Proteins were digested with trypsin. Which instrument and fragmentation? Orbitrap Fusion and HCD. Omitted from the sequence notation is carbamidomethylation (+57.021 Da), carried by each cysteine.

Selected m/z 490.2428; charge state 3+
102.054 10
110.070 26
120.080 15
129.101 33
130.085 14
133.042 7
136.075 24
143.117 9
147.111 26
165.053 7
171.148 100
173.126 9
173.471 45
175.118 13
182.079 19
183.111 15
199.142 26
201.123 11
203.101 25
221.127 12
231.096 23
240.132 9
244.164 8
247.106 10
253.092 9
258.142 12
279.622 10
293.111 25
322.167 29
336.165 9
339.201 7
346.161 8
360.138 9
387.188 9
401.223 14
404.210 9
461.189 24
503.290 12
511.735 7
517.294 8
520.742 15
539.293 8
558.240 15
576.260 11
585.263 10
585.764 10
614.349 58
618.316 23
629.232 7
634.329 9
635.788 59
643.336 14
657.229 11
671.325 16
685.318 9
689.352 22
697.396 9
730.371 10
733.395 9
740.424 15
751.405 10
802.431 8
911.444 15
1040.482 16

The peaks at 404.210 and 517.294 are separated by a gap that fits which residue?
Taking the difference yields 113.084, in agreement with leucine or isoleucine (L/I), residue mass 113.084.

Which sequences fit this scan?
{"VVTEECHPLQEK": 0.99}

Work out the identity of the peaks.
y1 = 147.111 | y3 = 404.210 | y4 = 517.294 | y5 = 614.349 | y6 = 751.405 | y7 = 911.444 | y8 = 1040.482 | y8 2+ = 520.742 | y9 2+ = 585.263 | y10 2+ = 635.788 | y11 2+ = 685.318 | b2 = 199.142 | y1-H2O = 129.101 | y1-NH3 = 130.085 | y2-H2O = 258.142 | y3-NH3 = 387.188 | y6-H2O = 733.395 | y8-H2O 2+ = 511.735 | y9-H2O 2+ = 576.260 | a2 = 171.148 | VT-CO internal = 173.126 | VT-H2O internal = 183.111 | VT internal = 201.123 | TE-CO internal = 203.101 | TE internal = 231.096 | PLQ internal = 339.201 | TEE internal = 360.138 | Imm-E = 102.054 | Imm-H = 110.070 | Imm-C(cam) = 133.042 | y9 2+ iso1 = 585.764